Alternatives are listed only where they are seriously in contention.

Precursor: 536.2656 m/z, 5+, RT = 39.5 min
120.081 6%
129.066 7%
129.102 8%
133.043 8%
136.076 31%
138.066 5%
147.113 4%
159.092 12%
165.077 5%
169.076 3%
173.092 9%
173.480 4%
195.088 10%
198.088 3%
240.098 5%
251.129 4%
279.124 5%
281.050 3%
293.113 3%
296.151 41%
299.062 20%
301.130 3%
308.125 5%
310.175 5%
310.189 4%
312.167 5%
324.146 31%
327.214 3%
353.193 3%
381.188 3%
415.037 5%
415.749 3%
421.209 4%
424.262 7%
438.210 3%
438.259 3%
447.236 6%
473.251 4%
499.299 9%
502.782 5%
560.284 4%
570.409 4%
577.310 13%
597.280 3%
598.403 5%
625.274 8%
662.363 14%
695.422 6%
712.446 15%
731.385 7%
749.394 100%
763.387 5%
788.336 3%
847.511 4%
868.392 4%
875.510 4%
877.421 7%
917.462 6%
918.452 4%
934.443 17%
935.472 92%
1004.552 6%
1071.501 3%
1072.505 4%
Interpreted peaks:
147.113 → y1 +K
310.175 → y2 +Y
447.236 → y3 +H
877.421 → y7
934.443 → y8 +G
1071.501 → y9 +H
598.403 → b5
712.446 → b6 +N
875.510 → b7 +Y
438.259 → b7 2+
1004.552 → b8 +E
502.782 → b8 2+
129.102 → y1-H2O
695.422 → b6-NH3
570.409 → a5
847.511 → a7
120.081 → imm. F
133.043 → imm. C(cam)
136.076 → imm. Y
1072.505 → y9 13C
Leading candidate: KRLTVNYEQC(+57.02)ASGVHGPEGFHYK
How sure: 0.90
Molecular formula: C118H177N35O35S
Monoisotopic mass: 2676.2867 Da
Error: +1.8 ppm
Protein match: Interferon-induced, double-stranded RNA-activated protein kinase (EIF2AK2, P19525)
Location: 112-134
Organism: Homo sapiens

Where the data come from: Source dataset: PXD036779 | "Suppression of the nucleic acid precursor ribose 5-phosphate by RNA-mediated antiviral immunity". The sample is from Homo sapiens. Recorded for this sample: strain: HEK293 (PKR suppressed); material: cells; time: 48 h after transfection; extract: GFP-Trap pull-down, tryptic digest. The sample was digested using trypsin. The spectra were recorded on Orbitrap Fusion.